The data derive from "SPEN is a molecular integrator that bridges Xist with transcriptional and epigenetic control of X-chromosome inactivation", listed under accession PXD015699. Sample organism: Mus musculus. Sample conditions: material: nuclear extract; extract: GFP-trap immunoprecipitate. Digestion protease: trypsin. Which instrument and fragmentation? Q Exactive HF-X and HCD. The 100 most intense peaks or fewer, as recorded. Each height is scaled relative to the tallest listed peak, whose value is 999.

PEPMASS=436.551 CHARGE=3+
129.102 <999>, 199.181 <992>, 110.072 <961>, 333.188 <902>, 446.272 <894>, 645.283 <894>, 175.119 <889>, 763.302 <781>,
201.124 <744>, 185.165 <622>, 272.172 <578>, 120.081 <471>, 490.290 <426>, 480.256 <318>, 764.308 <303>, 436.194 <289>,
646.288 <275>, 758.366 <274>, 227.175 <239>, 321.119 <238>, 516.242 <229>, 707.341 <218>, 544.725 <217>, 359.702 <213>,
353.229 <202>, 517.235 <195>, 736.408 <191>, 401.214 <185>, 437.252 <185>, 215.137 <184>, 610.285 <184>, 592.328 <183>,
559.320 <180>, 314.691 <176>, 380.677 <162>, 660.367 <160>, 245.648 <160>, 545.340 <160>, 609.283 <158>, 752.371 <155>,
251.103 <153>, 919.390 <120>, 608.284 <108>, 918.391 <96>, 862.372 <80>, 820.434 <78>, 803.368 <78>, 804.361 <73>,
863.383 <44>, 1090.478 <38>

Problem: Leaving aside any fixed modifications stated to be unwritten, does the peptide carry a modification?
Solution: No, none to report.

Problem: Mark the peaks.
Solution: 175.119 (y1); 333.188 (y3); 446.272 (y4); 545.340 (y5); 660.367 (y6); 517.235 (b5); 763.302 (b7); 862.372 (b8); 764.308 (b7 isotope); 863.383 (b8 isotope)

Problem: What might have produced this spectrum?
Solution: ERSGSMDVISAR (0.99)
Likely also present: LLEDEPR, 2+, precursor 436.23. Ions: 227.175 (b2); 272.172 (y2); 401.214 (y3); 516.242 (y4); 645.283 (y5); 758.366 (y6)